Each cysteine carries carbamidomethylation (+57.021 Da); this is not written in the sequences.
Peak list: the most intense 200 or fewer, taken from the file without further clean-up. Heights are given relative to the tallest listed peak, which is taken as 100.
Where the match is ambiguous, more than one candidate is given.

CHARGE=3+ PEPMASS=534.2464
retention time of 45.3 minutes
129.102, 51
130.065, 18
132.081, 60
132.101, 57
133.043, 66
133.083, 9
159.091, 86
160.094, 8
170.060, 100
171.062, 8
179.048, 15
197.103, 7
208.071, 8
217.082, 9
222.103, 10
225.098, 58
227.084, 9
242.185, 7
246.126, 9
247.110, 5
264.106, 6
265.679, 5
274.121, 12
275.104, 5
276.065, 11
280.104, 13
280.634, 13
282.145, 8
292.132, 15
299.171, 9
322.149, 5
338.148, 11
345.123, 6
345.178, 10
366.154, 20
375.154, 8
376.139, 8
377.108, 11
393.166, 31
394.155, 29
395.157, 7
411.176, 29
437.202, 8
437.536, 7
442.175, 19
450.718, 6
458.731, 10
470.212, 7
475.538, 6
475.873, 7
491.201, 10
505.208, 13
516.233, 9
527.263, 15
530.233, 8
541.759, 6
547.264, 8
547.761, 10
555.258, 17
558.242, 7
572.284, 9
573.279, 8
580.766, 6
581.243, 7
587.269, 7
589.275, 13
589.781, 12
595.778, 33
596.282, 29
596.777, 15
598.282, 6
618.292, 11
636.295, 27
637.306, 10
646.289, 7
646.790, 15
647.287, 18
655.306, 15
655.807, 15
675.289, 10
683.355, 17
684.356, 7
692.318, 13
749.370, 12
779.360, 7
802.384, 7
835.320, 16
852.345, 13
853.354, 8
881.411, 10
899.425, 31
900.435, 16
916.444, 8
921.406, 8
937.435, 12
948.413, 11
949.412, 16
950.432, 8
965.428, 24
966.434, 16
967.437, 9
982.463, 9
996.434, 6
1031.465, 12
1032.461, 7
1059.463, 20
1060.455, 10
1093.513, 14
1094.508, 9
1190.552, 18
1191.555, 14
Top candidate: WSHPPSCIKTDCL, almost certain, 99%
Chemical formula: C69H105N19O21S2; Backbone bonds with an ion: 9 of 12; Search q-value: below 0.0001; Specificity: one end was not made by the enzyme
Peak assignments: 159.091 = immonium W, 133.043 = immonium C(cam), 132.101 = y_1, 595.778 = y_10^2+, 393.166 = b_3-H2O, 411.176 = b_3, 596.282 = y_10^2+ iso1, 636.295 = y_5, 965.428 = b_8, 442.175 = internal PPSC, 1190.552 = y_10, 647.287 = b_11-NH3^2+ iso1, 683.355 = internal PPSCIK, 555.258 = internal PPSCI, 966.434 = b_8 iso1, 655.306 = b_11^2+, 655.807 = b_11^2+ iso1, 292.132 = y_2, 646.790 = b_11-NH3^2+, 1093.513 = b_9, 1191.555 = y_10 iso1, 852.345 = b_7, 505.208 = internal KTDC, 589.275 = b_10-NH3^2+, 692.318 = b_6, 274.121 = b_2, 589.781 = b_10-NH3^2+ iso1, 937.435 = a_8, 618.292 = y_5-H2O, 377.108 = internal TDC, 345.178 = internal KTD, 547.761 = b_9^2+ iso1, 967.437 = b_8 iso2, 246.126 = a_2, 1094.508 = b_9 iso1, 547.264 = b_9^2+, 853.354 = b_7 iso1, 160.094 = immonium W iso1, 282.145 = internal PPS, 587.269 = b_5-H2O, 684.356 = internal PPSCIK iso1, 646.289 = b_11-H2O^2+, 996.434 = y_8, 345.123 = internal PSC, 322.149 = internal SHP

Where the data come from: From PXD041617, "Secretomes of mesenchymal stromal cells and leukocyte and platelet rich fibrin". In terms of species, the sample is from Homo sapiens. Conditions of this sample: material: L-PRF conditioned medium; extract: conditioned medium, 3 kDa ultrafiltration. The digest was prepared with trypsin. MS2 spectra: HCD, acquired on LTQ Orbitrap Elite.